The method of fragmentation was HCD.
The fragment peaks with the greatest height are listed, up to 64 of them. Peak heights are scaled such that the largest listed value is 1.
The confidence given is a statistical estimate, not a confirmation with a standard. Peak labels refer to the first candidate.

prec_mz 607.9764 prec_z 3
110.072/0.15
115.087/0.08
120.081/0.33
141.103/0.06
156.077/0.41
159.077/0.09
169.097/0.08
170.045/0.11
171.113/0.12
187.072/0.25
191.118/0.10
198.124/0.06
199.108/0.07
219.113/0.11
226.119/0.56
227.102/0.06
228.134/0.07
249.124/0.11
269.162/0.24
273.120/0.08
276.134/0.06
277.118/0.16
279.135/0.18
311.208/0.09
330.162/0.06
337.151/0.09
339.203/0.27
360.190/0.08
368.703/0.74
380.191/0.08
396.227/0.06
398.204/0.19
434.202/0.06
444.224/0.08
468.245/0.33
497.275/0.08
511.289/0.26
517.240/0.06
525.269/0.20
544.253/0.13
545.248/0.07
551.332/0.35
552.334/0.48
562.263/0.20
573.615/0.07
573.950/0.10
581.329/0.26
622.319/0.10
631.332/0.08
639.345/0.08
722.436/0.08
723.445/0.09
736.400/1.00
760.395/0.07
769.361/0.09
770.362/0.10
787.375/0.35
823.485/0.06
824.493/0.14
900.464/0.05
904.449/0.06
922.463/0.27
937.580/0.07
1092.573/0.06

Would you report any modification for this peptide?
No modifications to list.

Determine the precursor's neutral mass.
1820.907 Da, obtained as 3 × (m/z − 1.00728).

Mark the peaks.
y(6) (736.400); y(6) 2+ (368.703); internal PQ (226.119); y(1) (156.077); b(9) (787.375); Imm-F (120.081); internal EPQL (468.245); internal PQL (339.203); y(8) (922.463); y(4) (511.289); internal PQLEL (581.329); internal GE (187.072); y(2) (269.162); internal PAGLGE (525.269); b(6) (562.263); y(3) (398.204); Imm-H (110.072); b(6)-H2O (544.253); internal GL (171.113); b(2) (219.113); y(5)-NH3 (622.319); a(2) (191.118); internal AS (159.077); b(9)-H2O (769.361); y(3)-H2O (380.191); y(6)-NH3 2+ (360.190); internal AP (169.097); internal SQG (273.120); y(5) (639.345); internal EP-CO (199.108); internal GLG (228.134); y(8)-H2O (904.449); internal PAGLG (396.227); internal PQ-CO (198.124); y(10) (1092.573); internal AP-CO (141.103); b(4) (434.202); internal EP (227.102); b(10) (900.464)

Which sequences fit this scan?
1) FASQGAPAGLGEPQLELH	99%

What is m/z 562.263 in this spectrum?
The peak at m/z 562.263 is the ion b(6), which here means the first 6 residues (FASQGA), charge 1+.